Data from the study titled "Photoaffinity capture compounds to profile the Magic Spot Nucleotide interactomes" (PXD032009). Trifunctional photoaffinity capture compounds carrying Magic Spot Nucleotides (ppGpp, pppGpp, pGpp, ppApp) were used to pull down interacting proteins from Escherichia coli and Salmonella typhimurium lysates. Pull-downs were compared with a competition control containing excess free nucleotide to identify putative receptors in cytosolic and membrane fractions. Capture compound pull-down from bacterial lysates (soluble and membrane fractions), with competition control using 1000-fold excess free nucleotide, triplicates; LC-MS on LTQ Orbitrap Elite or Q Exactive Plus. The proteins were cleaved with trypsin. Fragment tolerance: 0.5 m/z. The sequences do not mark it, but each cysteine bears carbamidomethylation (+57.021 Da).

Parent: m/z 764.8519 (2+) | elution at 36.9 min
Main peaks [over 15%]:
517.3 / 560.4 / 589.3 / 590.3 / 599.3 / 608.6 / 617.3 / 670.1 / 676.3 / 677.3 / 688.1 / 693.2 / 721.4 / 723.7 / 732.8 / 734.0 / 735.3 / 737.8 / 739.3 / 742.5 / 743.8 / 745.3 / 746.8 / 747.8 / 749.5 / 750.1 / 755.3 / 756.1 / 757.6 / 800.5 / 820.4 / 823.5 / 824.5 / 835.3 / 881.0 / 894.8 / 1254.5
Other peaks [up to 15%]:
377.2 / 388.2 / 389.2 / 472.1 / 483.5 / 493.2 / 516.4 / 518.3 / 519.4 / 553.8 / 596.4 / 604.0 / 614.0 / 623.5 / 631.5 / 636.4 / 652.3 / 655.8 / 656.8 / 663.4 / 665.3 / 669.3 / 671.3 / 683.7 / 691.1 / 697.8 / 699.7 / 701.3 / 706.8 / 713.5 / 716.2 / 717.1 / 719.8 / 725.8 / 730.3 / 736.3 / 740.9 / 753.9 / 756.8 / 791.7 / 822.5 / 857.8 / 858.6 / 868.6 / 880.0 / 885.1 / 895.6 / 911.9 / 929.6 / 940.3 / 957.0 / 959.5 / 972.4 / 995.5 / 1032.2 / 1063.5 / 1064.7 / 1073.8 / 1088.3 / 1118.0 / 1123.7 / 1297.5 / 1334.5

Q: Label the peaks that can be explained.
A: 388.2 (b3-H2O), 389.2 (y3), 517.3 (b4-NH3), 589.3 (y5), 617.3 (b5-H2O), 676.3 (y6), 677.3 (y6 M+1), 756.1 (parent-H2O^2), 823.5 (y7), 835.3 (b7-H2O), 940.3 (b8), 995.5 (y9), 1123.7 (y10)

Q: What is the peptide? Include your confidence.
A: EM[+15.9949]EQTAFSAELTR
ID confidence: 99%